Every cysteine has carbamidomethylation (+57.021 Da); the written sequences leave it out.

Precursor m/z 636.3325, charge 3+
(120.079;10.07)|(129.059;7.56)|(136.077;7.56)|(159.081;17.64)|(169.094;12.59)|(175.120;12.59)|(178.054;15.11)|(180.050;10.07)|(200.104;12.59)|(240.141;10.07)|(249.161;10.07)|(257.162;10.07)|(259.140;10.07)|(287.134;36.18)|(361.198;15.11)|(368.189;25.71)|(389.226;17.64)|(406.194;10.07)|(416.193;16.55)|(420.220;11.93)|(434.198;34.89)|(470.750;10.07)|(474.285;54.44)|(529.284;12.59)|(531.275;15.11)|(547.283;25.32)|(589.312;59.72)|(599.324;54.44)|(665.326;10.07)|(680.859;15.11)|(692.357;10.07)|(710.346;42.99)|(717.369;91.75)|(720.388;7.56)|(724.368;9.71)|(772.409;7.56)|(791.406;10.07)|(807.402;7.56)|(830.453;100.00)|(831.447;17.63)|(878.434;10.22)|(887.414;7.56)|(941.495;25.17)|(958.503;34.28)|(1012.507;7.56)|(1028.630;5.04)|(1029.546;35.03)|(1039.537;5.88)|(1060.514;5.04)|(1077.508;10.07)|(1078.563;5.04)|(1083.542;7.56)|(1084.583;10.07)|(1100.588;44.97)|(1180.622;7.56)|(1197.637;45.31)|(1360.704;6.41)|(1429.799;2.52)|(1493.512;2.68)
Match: SAQFLYPAAQLQDLWR - 99%
Mass error: +1.0 ppm; Explained intensity: 74%; Bond coverage: 13 of 15; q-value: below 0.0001; Order taken from the database: S1-Q3
Annotation:
(120.079;10.07) [imm F]|(129.059;7.56) [?]|(136.077;7.56) [imm Y]|(159.081;17.64) [?]|(169.094;12.59) [?]|(175.120;12.59) [y1]|(178.054;15.11) [?]|(180.050;10.07) [?]|(200.104;12.59) [int(AQ)]|(240.141;10.07) [?]|(249.161;10.07) [?]|(257.162;10.07) [?]|(259.140;10.07) [a3]|(287.134;36.18) [b3]|(361.198;15.11) [y2]|(368.189;25.71) [?]|(389.226;17.64) [?]|(406.194;10.07) [?]|(416.193;16.55) [b4-H2O]|(420.220;11.93) [?]|(434.198;34.89) [b4]|(470.750;10.07) [y7-H2O++]|(474.285;54.44) [y3]|(529.284;12.59) [b5-H2O]|(531.275;15.11) [?]|(547.283;25.32) [b5]|(589.312;59.72) [y4]|(599.324;54.44) [y10++]|(665.326;10.07) [?]|(680.859;15.11) [y11++]|(692.357;10.07) [?]|(710.346;42.99) [b6]|(717.369;91.75) [y5]|(720.388;7.56) [?]|(724.368;9.71) [?]|(772.409;7.56) [?]|(791.406;10.07) [?]|(807.402;7.56) [b7]|(830.453;100.00) [y6]|(831.447;17.63) [?]|(878.434;10.22) [b8]|(887.414;7.56) [?]|(941.495;25.17) [y7-NH3]|(958.503;34.28) [y7]|(1012.507;7.56) [y8-NH3]|(1028.630;5.04) [?]|(1029.546;35.03) [y8]|(1039.537;5.88) [?]|(1060.514;5.04) [b10-NH3]|(1077.508;10.07) [?]|(1078.563;5.04) [?]|(1083.542;7.56) [y9-NH3]|(1084.583;10.07) [?]|(1100.588;44.97) [y9]|(1180.622;7.56) [y10-NH3]|(1197.637;45.31) [y10]|(1360.704;6.41) [y11]|(1429.799;2.52) [?]|(1493.512;2.68) [?]

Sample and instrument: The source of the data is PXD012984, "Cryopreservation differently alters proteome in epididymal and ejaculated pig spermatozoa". Species sampled: Sus scrofa domesticus. Recorded for this sample: material: spermatozoa. The proteins underwent trypsin digestion. Acquired on TripleTOF 5600.